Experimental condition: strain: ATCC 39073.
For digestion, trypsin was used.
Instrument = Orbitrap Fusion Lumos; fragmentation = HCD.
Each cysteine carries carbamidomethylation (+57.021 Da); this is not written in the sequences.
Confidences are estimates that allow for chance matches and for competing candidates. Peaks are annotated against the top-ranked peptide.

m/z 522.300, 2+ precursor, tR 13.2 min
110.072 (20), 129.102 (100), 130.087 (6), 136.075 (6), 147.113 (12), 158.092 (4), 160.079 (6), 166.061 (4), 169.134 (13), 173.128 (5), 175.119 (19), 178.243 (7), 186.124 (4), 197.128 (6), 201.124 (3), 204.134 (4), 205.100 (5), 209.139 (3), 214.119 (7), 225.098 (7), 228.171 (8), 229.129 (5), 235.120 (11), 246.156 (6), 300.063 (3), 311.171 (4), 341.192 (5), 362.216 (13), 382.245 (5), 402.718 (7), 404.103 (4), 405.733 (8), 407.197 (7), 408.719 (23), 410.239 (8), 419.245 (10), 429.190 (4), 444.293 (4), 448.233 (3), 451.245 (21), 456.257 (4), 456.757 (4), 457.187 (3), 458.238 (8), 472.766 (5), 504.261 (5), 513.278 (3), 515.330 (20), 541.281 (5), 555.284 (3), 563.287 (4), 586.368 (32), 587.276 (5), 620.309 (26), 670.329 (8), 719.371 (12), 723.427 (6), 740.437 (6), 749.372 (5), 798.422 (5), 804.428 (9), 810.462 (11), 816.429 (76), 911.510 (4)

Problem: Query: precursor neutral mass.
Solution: 1042.585 Da, found by subtracting 1.00728 from the m/z and multiplying the difference by 2.

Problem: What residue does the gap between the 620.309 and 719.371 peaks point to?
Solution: It works out to 99.062, which fits valine (V) (residue mass 99.068).

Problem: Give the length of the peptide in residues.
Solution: 10 amino acid residues.

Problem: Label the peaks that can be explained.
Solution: 147.113 y1, 407.197 y3, 563.287 y5, 620.309 y6, 719.371 y7, 816.429 y8, 408.719 y8^2, 472.766 y9^2, 228.171 b2, 129.102 y1-H2O, 130.087 y1-NH3, 798.422 y8-H2O, 214.119 internal VGG, 311.171 internal PVGG, 382.245 internal KPVG, 410.239 internal PVGGV, 541.281 internal PVGGVM

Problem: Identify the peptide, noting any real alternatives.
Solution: VKPVGGVMEK
Confidence in the match: near certain

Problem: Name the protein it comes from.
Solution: endopeptidase La (Moth_0133, Q2RM67), residues 585 to 594; number of other genes with the same peptide: 2.

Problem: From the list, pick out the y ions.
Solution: y1, y3, y5, y6, y7, y8 and y9.

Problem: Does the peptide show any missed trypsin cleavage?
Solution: Missed sites: 0.

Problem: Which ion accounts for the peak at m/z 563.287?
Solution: The ion observed at m/z 563.287 is y5. It represents the last 5 residues (GVMEK), charge 1+.